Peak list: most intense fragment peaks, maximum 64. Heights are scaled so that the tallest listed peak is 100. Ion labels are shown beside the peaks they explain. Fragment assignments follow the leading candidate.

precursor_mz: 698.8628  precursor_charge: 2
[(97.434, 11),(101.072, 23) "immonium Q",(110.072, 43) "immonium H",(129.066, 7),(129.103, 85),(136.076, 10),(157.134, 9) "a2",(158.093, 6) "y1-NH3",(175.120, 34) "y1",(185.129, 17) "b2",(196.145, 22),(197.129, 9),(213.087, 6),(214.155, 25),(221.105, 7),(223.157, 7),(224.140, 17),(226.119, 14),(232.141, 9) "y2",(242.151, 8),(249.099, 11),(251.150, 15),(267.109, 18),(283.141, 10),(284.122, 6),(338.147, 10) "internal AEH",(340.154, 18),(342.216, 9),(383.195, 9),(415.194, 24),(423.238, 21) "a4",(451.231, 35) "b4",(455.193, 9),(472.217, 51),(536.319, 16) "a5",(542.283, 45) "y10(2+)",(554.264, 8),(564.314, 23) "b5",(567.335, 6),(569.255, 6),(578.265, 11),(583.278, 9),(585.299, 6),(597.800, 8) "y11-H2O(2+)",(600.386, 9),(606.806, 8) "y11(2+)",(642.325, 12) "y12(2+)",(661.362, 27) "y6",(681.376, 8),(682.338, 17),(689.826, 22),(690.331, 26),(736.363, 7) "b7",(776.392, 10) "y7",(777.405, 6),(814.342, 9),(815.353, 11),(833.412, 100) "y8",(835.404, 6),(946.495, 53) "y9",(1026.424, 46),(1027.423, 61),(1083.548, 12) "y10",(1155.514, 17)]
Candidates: {"IAEHLGDSQTLGR": "99%"}
Modified residues: none
Molecular formula: C58H97N19O21
Error: +0.3 ppm
Matched intensity: 43%
Source protein: 1-phosphatidylinositol 3-phosphate 5-kinase (Pikfyve, Q9Z1T6)
Residues: 1137-1149
Measured neutral mass: 1395.711 Da

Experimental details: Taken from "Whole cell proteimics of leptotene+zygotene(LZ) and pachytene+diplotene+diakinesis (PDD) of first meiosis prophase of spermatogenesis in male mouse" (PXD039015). The sample was taken from Mus musculus. Protein digestion was performed with trypsin. Note that the data were acquired on Q Exactive Plus with HCD fragmentation.